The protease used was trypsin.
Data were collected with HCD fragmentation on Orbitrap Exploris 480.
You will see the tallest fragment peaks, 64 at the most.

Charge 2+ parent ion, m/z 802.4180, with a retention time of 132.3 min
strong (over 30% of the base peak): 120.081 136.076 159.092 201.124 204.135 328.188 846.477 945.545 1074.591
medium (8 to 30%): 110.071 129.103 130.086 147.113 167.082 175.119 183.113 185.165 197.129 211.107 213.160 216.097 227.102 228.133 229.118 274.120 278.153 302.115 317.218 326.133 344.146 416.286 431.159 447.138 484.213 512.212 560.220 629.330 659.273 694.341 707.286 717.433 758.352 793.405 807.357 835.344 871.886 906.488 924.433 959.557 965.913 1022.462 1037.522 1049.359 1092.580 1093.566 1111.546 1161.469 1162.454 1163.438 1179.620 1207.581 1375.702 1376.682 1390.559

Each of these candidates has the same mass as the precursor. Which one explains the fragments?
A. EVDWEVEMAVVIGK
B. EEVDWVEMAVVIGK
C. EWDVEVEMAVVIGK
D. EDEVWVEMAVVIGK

EVDWEVEMAVVIGK, option A.

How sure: fairly confident
Fragment assignments: 129.10 (y1-H2O) | 130.09 (y1-NH3) | 147.11 (y1) | 159.09 (immonium W) | 201.12 (a2) | 204.14 (y2) | 211.11 (b2-H2O) | 229.12 (b2) | 317.22 (y3) | 326.13 (b3-H2O) | 344.15 (b3) | 416.29 (y4) | 431.16 (internal DWE) | 512.21 (b4-H2O) | 659.27 (b5) | 717.43 (y7) | 793.41 (parent-H2O++) | 846.48 (y8) | 945.55 (y9) | 1074.59 (y10) | 1375.70 (y12)